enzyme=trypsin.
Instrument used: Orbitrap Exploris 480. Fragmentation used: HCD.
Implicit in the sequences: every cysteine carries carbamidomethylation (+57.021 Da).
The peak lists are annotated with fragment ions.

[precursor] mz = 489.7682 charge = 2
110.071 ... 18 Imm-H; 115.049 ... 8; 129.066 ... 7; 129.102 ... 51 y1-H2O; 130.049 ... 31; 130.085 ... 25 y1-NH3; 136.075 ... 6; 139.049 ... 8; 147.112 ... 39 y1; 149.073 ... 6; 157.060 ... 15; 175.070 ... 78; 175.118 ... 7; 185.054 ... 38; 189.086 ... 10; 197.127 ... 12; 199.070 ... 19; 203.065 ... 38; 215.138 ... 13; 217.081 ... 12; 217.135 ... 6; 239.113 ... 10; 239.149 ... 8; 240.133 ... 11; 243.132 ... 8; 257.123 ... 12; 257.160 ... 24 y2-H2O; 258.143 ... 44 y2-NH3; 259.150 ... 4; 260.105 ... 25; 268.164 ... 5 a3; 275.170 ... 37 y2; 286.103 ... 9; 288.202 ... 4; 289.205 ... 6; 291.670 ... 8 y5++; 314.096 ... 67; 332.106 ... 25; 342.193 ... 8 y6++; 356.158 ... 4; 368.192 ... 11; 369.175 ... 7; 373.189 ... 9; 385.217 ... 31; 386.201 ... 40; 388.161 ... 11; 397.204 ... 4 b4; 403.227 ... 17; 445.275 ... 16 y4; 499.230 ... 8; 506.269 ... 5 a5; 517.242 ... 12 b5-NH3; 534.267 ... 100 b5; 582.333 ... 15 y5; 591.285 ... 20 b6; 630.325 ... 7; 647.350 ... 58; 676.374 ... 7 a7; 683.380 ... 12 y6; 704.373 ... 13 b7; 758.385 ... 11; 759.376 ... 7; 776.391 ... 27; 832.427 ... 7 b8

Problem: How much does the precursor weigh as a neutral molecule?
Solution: The calculation (m/z − 1.00728) × 2 returns 977.522 Da.

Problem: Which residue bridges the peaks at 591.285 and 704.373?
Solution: A difference of 113.088 is observed; it matches leucine or isoleucine (L/I), residue mass 113.084.

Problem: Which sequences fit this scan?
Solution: (pyro)-QAITHGLQK [high]
Looks chimeric with: DSEIMQQK, 2+, precursor 489.73. Ions: b2 203.07 | b3 332.11 | y3 403.23 | y5 647.35 | y6 776.39